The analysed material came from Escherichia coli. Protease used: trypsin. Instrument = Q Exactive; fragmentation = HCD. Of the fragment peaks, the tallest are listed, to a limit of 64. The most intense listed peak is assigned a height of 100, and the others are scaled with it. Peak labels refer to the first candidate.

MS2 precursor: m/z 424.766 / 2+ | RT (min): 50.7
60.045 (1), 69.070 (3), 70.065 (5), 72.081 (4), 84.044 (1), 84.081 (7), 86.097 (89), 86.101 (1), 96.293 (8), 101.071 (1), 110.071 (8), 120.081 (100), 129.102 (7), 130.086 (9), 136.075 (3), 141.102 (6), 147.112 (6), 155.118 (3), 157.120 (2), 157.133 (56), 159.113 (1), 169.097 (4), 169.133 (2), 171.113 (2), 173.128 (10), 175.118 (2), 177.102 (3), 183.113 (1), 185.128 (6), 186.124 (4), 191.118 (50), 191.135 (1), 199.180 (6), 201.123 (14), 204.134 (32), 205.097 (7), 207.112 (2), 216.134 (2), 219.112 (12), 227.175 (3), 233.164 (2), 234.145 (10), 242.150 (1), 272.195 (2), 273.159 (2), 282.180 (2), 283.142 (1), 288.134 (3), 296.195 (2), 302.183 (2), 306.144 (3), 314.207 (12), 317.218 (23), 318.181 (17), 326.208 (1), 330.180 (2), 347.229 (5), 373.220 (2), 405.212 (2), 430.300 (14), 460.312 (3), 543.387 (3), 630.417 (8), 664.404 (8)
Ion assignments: 147.112 is y1 +K, 234.145 is y2 +S, 347.229 is y3 +L, 460.312 is y4 +L, 664.404 is y6 +GF, 185.128 is b2 +AI, 242.150 is b3 +G, 129.102 is y1-H2O, 130.086 is y1-NH3, 216.134 is y2-H2O, 157.133 is a2, 171.113 is internal IG, 173.128 is internal LS-CO, 177.102 is internal GF-CO, 183.113 is internal LS-H2O, 199.180 is internal LL-CO, 201.123 is internal LS, 205.097 is internal GF, 227.175 is internal LL, 296.195 is internal LLS-H2O, 314.207 is internal LLS, 318.181 is internal IGF, 60.045 is immonium S, 84.081 is immonium K-NH3, 86.097 is immonium L/I, 120.081 is immonium F
Candidate: AIGFLLSK (confident, 99%)
Formula: C41H69N9O10
Calculated mass: 847.5167 Da
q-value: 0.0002
Protein's organism: Escherichia coli
Observed mass: 847.517 Da
Order taken from the database: A1-I2